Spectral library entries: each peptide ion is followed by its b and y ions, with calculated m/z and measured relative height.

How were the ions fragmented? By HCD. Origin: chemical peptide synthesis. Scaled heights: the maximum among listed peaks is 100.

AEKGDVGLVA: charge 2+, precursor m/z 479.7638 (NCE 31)
189.123 40 y2
201.087 2 b2
385.706 2 b8++
386.203 2 b4
501.230 7 b5
600.299 9 b6
657.320 50 b7
758.441 2 y8
770.404 100 b8
869.473 2 b9

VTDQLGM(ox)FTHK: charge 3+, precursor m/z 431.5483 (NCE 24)
147.113 8 y1
201.123 21 b2
284.172 6 y2
340.165 2 y5++
368.676 5 y6++
385.219 5 y3
425.218 8 y7++
444.209 5 b4
489.247 14 y8++
532.288 10 y4
546.761 56 y9++
597.285 100 y10++
614.314 2 b6
679.323 6 y5
736.345 42 y6
849.429 24 y7
977.487 2 y8

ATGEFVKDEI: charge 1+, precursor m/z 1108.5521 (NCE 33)
173.092 13 b2
230.114 3 b3
359.156 56 b4
504.266 100 y4
506.225 47 b5
603.335 25 y5
605.293 15 b6
733.388 4 b7
750.403 7 y6
848.415 33 b8
936.467 4 y8
977.457 20 b9
1037.515 2 y9

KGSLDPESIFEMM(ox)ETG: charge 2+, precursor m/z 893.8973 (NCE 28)
177.087 20 y2
186.124 5 b2
273.156 4 b3
306.130 10 y3
386.240 12 b4
453.165 32 y4
501.267 94 b5
537.777 13 b10++
584.205 26 y5
602.298 63 b11++
667.818 23 b12++
727.362 33 b7
741.336 26 b13++
805.857 20 b14++
814.394 22 b8
856.381 26 b15++
860.316 19 y7
927.478 100 b9
1074.547 55 b10
1203.589 81 b11
1286.528 11 y11
1334.630 42 b12
1481.665 8 b13

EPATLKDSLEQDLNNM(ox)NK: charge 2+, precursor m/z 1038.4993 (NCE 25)
261.156 15 y2
512.271 20 b5
636.277 32 y5
749.361 35 y6
755.393 30 b7
864.388 15 y7
889.933 22 y15++
925.452 32 y16++
965.447 20 b17++
973.978 100 y17++
992.447 32 y8
1084.552 30 b10
1121.489 30 y9
1212.611 12 b11
1234.573 12 y10
1321.605 38 y11
1327.638 22 b12
1436.632 40 y12
1564.727 22 y13

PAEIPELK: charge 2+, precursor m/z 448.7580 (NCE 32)
147.113 29 y1
169.097 34 b2
260.197 48 y2
298.140 51 b3
389.239 3 y3
411.224 25 b4
486.292 100 y4
508.277 3 b5
599.376 18 y5
637.319 10 b6
728.419 24 y6
799.456 49 y7

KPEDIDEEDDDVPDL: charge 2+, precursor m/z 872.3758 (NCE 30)
226.155 3 b2
247.129 7 y2
344.182 100 y3
470.225 4 b4
583.309 4 b5
698.336 5 b6
827.378 5 b7
956.421 4 b8
1071.448 3 b9
1186.475 2 b10
1301.502 19 b11
1400.570 42 b12

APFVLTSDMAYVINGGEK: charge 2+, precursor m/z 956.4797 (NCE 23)
147.113 8 y1
169.097 8 b2
316.166 36 b3
333.177 4 y3
390.198 24 y4
415.234 76 b4
504.241 56 y5
528.318 96 b5
617.325 60 y6
629.366 40 b6
716.398 76 b7
831.425 36 b8
872.435 12 y16++
879.457 68 y8
920.961 20 y17++
950.494 60 y9
962.465 32 b9
1033.502 40 b10
1081.535 36 y10
1196.566 72 b11
1283.594 76 y12
1295.634 28 b12
1384.641 100 y13
1408.718 16 b13
1497.725 48 y14
1596.794 8 y15

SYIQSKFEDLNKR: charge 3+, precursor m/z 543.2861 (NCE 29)
175.119 8 y1
251.103 62 b2
265.674 8 y4++
303.214 2 y2
323.188 6 y5++
364.187 7 b3
387.709 1 y6++
417.257 7 y3
461.243 5 y7++
492.245 2 b4
525.291 9 y8++
530.341 9 y4
568.807 44 y9++
632.836 50 y10++
645.368 8 y5
689.378 100 y11++
770.910 4 y12++
774.410 6 y6
921.479 10 y7
1049.574 2 y8
1098.510 1 b9
1136.606 6 y9

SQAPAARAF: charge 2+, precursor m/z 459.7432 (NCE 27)
216.098 66 b2
287.135 27 b3
316.679 25 y6++
352.198 5 y7++
464.262 3 y4
535.299 6 y5
632.352 100 y6
703.389 58 y7

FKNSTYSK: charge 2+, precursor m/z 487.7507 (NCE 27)
147.113 9 y1
234.145 7 y2
276.171 18 b2
397.208 3 y3
414.217 31 y7++
498.256 3 y4
585.288 10 y5
699.331 100 y6
827.426 7 y7
828.389 4 b7

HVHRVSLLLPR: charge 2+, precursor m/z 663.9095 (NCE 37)
175.119 94 y1
237.135 100 b2
272.172 60 y2
358.701 21 b6++
415.243 45 b7++
471.785 40 b8++
528.327 16 b9++
530.295 20 b4
545.846 50 y9++
595.380 22 y10++
698.456 35 y6
797.524 63 y7
829.479 23 b7
942.563 50 b8
1055.647 60 b9